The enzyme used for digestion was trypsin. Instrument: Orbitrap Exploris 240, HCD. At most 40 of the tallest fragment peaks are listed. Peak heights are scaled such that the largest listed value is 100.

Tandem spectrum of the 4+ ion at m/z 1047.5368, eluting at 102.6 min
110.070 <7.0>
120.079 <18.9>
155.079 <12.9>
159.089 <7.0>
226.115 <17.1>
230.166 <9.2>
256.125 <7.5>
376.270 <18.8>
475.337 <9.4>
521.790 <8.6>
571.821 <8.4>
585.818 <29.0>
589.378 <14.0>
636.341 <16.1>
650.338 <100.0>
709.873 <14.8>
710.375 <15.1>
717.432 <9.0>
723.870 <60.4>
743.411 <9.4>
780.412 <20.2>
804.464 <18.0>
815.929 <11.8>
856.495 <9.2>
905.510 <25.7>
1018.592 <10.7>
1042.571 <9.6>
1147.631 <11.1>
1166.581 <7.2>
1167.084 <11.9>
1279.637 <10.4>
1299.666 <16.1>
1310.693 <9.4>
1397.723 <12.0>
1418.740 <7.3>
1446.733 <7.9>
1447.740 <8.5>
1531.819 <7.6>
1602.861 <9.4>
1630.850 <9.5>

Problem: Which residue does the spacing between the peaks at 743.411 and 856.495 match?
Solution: Spacing 113.084 -> leucine or isoleucine (L/I), residue mass 113.084.

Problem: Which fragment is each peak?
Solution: y1 at 376.270, y2 at 475.337, y3 at 589.378, y4 at 717.432, y5 at 804.464, y6 at 905.510, y7 at 1018.592, y8 at 1147.631, y9 at 1310.693, y10 at 1397.723, y19++ at 1166.581, b4 at 743.411, b5 at 856.495, b6 at 1042.571, b6++ at 521.790, b7++ at 585.818, b8 at 1299.666, b8++ at 650.338, b9 at 1446.733, b9++ at 723.870, b10++ at 780.412, b11 at 1630.850, b11++ at 815.929, a9 at 1418.740, a11 at 1602.861, int. PG at 155.079, int. APG at 226.115, int. APS at 256.125, imm. H at 110.070, imm. F at 120.079, imm. W at 159.089, cleaved tag at 230.166, y19++ M+1 at 1167.084, b9 M+1 at 1447.740

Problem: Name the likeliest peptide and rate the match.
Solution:
#1 [TMT6plex]-RVEEIWQEFLAPGAPSAINLDSHSYEITSQNVK[TMT6plex] - confident, 99%